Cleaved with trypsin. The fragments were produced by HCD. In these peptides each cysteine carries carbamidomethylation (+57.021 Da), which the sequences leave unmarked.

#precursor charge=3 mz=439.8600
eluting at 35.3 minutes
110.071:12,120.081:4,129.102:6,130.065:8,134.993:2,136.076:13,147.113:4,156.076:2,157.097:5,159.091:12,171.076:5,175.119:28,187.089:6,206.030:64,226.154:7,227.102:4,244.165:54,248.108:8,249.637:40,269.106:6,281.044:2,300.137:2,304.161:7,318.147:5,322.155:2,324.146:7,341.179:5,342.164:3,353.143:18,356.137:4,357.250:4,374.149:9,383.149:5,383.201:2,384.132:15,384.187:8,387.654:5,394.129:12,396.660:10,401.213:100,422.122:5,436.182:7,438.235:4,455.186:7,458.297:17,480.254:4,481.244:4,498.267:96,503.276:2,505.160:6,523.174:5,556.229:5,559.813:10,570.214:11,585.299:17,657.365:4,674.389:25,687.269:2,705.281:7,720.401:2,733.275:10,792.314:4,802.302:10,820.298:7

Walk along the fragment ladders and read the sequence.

A precursor at m/z 439.8600 with charge 3+ means a neutral mass of 1316.558 Da.

Starting from water plus a proton (19.018), the y series reads from the C-terminus:
y1 175.119: +156.101 = R
y2 304.161: +129.042 = E
y3 401.213: +97.052 = P
y4 498.267: +97.054 = P
y5 585.299: +87.032 = S
Last y ion to MH+: 732.27 = an unassigned stretch

The b ions, taken from the N-terminus, build up from a proton (1.007):
b 384.132: +383.125 = an unassigned stretch
b 570.214: +186.082 = W
b 733.275: +163.061 = Y

What the steps support is [383.125]WYSPPER; they leave the rest open.

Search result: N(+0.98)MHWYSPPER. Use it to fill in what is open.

383.125 = N(+0.98)MH (calculated 383.126)
Peptide mass: 1316.561 Da (calculated).

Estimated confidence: 99%
Fragment assignments: 401.213 is y3, 498.267 is y4, 249.637 is y4(2+), 175.119 is y1, 585.299 is y5, 384.132 is b3, 136.076 is Imm-Y, 159.091 is Imm-W, 110.071 is Imm-H, 570.214 is b4, 802.302 is b6-18, 733.275 is b5, 384.187 is y3-17, 455.186 is internal MHW, 324.146 is internal HW, 304.161 is y2, 705.281 is a5, 269.106 is internal MH, 481.244 is y4-17, 356.137 is a3, 227.102 is internal PE, 480.254 is y4-18, 383.201 is y3-18